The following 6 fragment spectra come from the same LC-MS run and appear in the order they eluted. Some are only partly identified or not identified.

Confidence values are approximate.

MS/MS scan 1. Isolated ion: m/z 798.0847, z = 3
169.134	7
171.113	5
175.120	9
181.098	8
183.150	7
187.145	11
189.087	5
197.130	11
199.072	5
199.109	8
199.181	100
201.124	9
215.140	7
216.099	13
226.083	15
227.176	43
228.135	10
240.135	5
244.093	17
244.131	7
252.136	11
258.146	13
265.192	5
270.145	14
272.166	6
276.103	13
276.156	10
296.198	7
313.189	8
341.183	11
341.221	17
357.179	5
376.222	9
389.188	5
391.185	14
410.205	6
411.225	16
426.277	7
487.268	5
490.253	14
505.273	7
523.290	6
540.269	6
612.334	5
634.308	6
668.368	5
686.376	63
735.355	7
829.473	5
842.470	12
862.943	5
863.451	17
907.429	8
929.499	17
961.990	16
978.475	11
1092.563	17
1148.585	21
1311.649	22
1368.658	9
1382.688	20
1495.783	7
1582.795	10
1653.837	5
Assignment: IINEPTAASLAYGLDKTEE[Methyl]SQK
Confidence: 45%
Competing matches: IINEPTAASLAYGLDKTEESQK[Methyl], probability 10%; IINEPTAASLAYGLDKTE[Methyl]ESQK, probability 10%
The site of the modification is ambiguous.
Matched peaks for the first candidate: internal GL = 171.113 | internal PT-H2O = 181.098 | internal PT = 199.109 | a2 = 199.181 | internal SL = 201.124 | internal SQ = 216.099 | internal NE-H2O = 226.083 | b2 = 227.176 | internal IN = 228.135 | internal NE = 244.093 | y4-H2O 2+ = 244.131 | internal PTA-H2O = 252.136 | y2-NH3 = 258.146 | internal PTA = 270.145 | internal PTAA = 341.183 | b3 = 341.221 | internal INE = 357.179 | y5 = 634.308 | b6 = 668.368 | y6 = 735.355 | y16 2+ = 862.943 | y7 = 863.451 | y18 2+ = 961.990 | y8 = 978.475 | y10 = 1148.585 | y11 = 1311.649 | y12 = 1382.688 | y13 = 1495.783 | y14 = 1582.795 | y15 = 1653.837

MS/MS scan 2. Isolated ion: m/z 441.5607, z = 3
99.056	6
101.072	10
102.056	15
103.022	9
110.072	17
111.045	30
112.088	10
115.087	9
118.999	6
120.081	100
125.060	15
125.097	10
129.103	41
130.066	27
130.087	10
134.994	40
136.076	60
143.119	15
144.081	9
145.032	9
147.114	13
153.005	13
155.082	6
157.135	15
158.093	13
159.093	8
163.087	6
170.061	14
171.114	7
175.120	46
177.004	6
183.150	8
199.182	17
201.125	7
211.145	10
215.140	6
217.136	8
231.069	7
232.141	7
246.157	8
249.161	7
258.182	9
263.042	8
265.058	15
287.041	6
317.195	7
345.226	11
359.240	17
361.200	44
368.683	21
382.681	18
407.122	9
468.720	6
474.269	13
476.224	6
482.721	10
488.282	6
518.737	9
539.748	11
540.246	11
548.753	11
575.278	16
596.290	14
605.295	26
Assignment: IIQELEAELAR with a calcium ion in place of two protons (+37.947 Da); the site is not settled
Confidence: 90%
Competing matches: none close
Source protein: Exonuclease SbcC (KsCSTR_07100, Q1PZM2)
Matched peaks: imm(Q) = 101.072 | imm(E) = 102.056 | imm(R-NH3) = 112.088 | y1-NH3 = 158.093 | y1 = 175.120 | a2 = 199.182 | y2 = 246.157 | y3 = 359.240 | y4 = 488.282 | y9-H2O 2+ = 539.748 | y9-H2O 2+ 13C = 540.246 | y9 2+ = 548.753 | y10-H2O 2+ = 596.290 | y10 2+ = 605.295

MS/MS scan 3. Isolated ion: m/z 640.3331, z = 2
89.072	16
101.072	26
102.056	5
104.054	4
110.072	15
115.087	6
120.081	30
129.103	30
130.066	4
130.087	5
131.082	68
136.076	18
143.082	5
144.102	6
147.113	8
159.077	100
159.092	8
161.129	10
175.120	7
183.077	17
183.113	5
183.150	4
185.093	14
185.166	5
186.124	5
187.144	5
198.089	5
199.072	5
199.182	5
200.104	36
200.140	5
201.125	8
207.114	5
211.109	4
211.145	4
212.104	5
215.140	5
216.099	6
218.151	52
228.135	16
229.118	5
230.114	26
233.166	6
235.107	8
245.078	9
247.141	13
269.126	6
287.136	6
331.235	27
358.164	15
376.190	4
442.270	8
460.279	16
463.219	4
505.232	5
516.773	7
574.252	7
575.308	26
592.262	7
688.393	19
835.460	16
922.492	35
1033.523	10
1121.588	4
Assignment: unidentified

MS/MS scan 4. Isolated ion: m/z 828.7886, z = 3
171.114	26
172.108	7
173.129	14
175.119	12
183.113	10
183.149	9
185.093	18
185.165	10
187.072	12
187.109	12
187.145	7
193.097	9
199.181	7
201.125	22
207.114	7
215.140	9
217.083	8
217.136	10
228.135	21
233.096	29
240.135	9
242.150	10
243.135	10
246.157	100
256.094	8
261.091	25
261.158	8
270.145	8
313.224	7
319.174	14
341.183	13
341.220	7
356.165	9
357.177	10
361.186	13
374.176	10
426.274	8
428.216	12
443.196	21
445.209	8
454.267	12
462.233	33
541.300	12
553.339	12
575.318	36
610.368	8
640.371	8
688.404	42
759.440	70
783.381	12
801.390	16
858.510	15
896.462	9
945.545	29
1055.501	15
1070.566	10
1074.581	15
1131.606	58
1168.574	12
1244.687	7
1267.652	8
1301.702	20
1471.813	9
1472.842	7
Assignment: EMLSPTAALVGLGLGESVALITDGR[Methyl]
Confidence: 75%
Competing matches: EMLSPTAALVGLGLGESVALITD[Methyl]GR, probability 10%
The site of the modification is ambiguous.
Matched peaks for the first candidate: internal GL = 171.114 | y1-NH3 = 172.108 | internal LS-CO = 173.129 | internal LS-H2O = 183.113 | internal SP = 185.093 | internal GE = 187.072 | internal SV = 187.109 | internal IT-CO = 187.145 | internal LS = 201.125 | internal IT = 215.140 | internal ES = 217.083 | internal GLG = 228.135 | a2 = 233.096 | y2 = 246.157 | b2 = 261.091 | internal PTA = 270.145 | internal PTAA = 341.183 | internal ALVG = 341.220 | b3-H2O = 356.165 | internal SPTA = 357.177 | y3 = 361.186 | b3 = 374.176 | b4-H2O = 443.196 | y4-NH3 = 445.209 | internal PTAAL = 454.267 | y4 = 462.233 | internal PTAALV = 553.339 | y5 = 575.318 | y6 = 688.404 | y7 = 759.440 | b8-H2O = 783.381 | b8 = 801.390 | y8 = 858.510 | b9-H2O = 896.462 | y9 = 945.545 | b11 = 1070.566 | y10 = 1074.581 | y11 = 1131.606 | y12 = 1244.687 | y13 = 1301.702 | y15 = 1471.813

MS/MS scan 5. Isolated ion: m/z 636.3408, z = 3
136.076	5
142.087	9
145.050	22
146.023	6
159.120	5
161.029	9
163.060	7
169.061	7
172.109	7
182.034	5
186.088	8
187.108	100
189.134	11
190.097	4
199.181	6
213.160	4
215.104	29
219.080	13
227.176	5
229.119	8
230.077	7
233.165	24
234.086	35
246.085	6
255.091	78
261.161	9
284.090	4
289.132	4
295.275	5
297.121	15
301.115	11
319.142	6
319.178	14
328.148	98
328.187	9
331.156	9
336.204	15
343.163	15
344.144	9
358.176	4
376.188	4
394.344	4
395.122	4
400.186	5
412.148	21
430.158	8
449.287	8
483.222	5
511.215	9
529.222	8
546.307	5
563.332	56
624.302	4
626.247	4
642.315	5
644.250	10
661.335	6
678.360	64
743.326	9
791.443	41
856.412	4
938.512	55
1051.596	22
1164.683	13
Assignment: DVEGQDVLLFIDNIFR[Methyl]
Confidence: 90%
Competing matches: none close
Calculated monoisotopic mass: 1905.9836 Da
Matched intensity: 61%
Source protein: ATP synthase subunit beta (atpD, Q1Q3H0)
Order not fixed by the main ion series: D1-V2, G4-Q5
Matched peaks: y1-NH3 = 172.109 | internal GQ = 186.088 | a2 = 187.108 | y1 = 189.134 | internal LL-CO = 199.181 | internal VL = 213.160 | b2 = 215.104 | internal LL = 227.176 | internal VE = 229.119 | internal DN = 230.077 | internal LF-CO = 233.165 | internal LF = 261.161 | internal GQD = 301.115 | y2-NH3 = 319.178 | internal DVL = 328.187 | y2 = 336.204 | internal QDV = 343.163 | b3 = 344.144 | internal FID = 376.188 | internal GQDV = 400.186 | internal EGQD = 430.158 | y3 = 449.287 | b5-H2O = 511.215 | b5 = 529.222 | y4-NH3 = 546.307 | y4 = 563.332 | b6-H2O = 626.247 | b6 = 644.250 | y5-NH3 = 661.335 | y5 = 678.360 | b7 = 743.326 | y6 = 791.443 | b8 = 856.412 | y7 = 938.512 | y8 = 1051.596 | y9 = 1164.683

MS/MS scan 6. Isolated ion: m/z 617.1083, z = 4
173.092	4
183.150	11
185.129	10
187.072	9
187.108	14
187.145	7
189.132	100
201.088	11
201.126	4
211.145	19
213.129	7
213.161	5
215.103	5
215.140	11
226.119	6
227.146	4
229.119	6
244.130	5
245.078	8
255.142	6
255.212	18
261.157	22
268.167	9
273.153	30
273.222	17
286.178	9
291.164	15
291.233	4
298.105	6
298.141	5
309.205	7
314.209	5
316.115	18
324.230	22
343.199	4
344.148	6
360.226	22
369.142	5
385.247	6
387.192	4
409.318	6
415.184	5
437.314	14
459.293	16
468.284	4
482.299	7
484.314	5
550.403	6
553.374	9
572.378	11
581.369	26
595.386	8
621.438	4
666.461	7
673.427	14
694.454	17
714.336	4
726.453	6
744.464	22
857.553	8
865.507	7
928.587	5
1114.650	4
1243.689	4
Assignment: TGVPLLIIAEDVEGEALATLVVNK as its M+1 isotope
Confidence: 99%
Competing matches: none close
Calculated monoisotopic mass: 2463.3836 Da
Matched intensity: 44%
Order not fixed by the main ion series: T1-L5, I8-V12, G14-E15, N23-K24
Matched peaks: y2-NH3 = 244.130 | y2 = 261.157 | internal LAT-H2O = 268.167 | internal LAT = 286.178 | internal AED-H2O = 298.105 | internal TLV = 314.209 | internal AED = 316.115 | internal PLL = 324.230 | y3-NH3 = 343.199 | internal EDV = 344.148 | y3 = 360.226 | internal ATLV = 385.247 | internal AEDV = 415.184 | internal PLLI = 437.314 | y4 = 459.293 | b5 = 468.284 | a6 = 553.374 | y5 = 572.378 | b6 = 581.369 | internal PLLIIA = 621.438 | a7 = 666.461 | y6 = 673.427 | b7 = 694.454 | y7-H2O = 726.453 | y7 = 744.464 | y8 = 857.553 | y9 = 928.587 | y11 = 1114.650 | y12 = 1243.689

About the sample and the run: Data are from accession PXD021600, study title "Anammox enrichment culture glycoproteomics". Species listed for the study: Candidatus Kuenenia stuttgartensis and Candidatus Brocadia sapporoensis. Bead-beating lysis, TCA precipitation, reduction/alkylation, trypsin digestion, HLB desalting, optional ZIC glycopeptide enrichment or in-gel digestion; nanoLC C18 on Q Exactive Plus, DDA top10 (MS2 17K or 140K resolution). Proteins were proteolysed with trypsin. Spectra were acquired by HCD fragmentation.